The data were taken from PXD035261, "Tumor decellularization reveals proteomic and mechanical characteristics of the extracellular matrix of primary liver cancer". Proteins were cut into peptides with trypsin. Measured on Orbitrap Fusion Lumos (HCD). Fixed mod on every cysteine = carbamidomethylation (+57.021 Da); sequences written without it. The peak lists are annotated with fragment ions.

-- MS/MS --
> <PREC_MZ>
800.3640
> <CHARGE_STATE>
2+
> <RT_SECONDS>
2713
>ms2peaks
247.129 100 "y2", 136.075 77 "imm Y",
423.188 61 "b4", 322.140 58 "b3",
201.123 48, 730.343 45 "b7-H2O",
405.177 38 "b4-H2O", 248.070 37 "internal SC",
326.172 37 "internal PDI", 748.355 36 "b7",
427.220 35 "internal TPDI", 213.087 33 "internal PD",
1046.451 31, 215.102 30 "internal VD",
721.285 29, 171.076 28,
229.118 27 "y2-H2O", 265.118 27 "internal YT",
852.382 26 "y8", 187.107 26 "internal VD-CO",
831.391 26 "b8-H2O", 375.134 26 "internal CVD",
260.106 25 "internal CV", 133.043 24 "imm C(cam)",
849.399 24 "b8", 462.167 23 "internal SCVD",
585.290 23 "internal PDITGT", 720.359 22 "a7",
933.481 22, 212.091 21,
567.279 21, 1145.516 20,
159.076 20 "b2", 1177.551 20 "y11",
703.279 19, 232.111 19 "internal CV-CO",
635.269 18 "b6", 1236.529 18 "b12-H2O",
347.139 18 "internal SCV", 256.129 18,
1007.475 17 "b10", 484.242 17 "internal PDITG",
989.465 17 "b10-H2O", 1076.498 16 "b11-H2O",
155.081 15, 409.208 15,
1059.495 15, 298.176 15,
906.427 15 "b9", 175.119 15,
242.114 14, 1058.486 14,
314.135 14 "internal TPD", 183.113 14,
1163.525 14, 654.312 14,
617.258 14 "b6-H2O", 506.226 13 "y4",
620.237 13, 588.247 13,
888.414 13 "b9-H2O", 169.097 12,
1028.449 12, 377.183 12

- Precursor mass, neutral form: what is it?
  That works out to 1598.713 Da: (m/z − 1.00728) × 2.

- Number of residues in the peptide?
  15 residues.

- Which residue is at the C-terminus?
  L/I (leucine or isoleucine).

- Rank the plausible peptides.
  TGYTPDITGTSCVDL
Confidence: almost certain, 99%

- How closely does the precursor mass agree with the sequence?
  Theory gives m/z 800.3640; the error is then 0.0 ppm.

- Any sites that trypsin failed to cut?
  No missed sites.

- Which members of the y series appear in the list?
  y2, y4, y8 and y11.